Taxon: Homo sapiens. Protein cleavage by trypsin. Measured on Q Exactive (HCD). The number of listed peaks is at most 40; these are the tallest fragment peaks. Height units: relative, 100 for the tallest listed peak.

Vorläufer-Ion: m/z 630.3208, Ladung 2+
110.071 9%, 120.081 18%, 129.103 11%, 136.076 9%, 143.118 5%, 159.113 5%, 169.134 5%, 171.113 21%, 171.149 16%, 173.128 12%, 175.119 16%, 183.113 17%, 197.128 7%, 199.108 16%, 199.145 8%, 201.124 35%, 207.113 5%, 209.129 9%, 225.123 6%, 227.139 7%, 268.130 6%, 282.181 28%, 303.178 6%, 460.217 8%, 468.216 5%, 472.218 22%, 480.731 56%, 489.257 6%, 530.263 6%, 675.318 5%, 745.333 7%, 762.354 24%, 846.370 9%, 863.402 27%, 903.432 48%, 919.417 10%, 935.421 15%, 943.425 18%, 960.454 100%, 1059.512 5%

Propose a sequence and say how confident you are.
{"LSVPTSE[Carbamidomethyl]WQR": "90%"}

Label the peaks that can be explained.
175.12 [y1] | 303.18 [y2] | 489.26 [y3] | 675.32 [y4] | 762.35 [y5] | 863.40 [y6] | 960.45 [y7] | 480.73 [y7²⁺] | 530.26 [y8²⁺] | 201.12 [b2] | 745.33 [y5-NH3] | 846.37 [y6-NH3] | 943.43 [y7-NH3] | 472.22 [y7-NH3²⁺] | 183.11 [b2-H2O] | 282.18 [b3-H2O] | 173.13 [a2] | 169.13 [internal VP-CO] | 171.11 [internal PT-CO] | 197.13 [internal VP] | 199.11 [internal PT]